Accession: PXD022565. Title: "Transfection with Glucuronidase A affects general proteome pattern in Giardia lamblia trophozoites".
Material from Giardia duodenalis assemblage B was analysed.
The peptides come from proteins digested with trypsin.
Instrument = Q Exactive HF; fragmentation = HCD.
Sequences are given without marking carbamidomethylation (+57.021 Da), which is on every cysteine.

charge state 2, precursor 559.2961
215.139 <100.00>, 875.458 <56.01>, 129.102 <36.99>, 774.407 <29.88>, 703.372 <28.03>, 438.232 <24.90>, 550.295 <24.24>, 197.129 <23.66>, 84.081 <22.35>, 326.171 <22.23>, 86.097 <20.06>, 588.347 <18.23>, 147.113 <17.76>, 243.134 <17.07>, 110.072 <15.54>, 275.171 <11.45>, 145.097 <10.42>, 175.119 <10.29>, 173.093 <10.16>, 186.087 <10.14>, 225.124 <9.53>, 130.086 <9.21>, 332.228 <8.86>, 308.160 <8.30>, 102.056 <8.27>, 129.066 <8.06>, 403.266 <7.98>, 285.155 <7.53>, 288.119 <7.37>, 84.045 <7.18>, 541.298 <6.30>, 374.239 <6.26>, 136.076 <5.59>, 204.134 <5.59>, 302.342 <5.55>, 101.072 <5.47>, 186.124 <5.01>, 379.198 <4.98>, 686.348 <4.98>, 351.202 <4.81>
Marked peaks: 147.113: y1 +K; 332.228: y3 +GK; 403.266: y4 +A; 588.347: y6 +NA; 703.372: y7 +D; 774.407: y8 +A; 875.458: y9 +T; 438.232: y9++; 243.134: b2 +EI; 129.102: y1-H2O; 130.086: y1-NH3; 686.348: y7-NH3; 379.198: y8-NH3++; 225.124: b2-H2O; 326.171: b3-H2O; 102.056: a1; 215.139: a2; 550.295: precursor-H2O++; 101.072: internal AG-CO; 129.066: internal AG; 145.097: internal TA-CO; 173.093: internal TA; 186.087: internal NA; 186.124: internal GK; 288.119: internal TAD; 84.045: imm(E-H2O); 84.081: imm(K-NH3); 86.097: imm(L/I)
Likeliest peptide: EITADNAAGKK, probability 98%
Modifications: none
Formula: C46H80N14O18
Calculated monoisotopic mass: 1116.5775 Da
Precursor mass error: +0.1 ppm
Explained intensity: 83%
Backbone bonds with an ion: 7 of 10
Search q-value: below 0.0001
Protein match: Dynein heavy chain (QR46_4631, A0A132NMZ3)
Residues: 1777-1787
Species: Giardia duodenalis
Observed mass: 1116.578 Da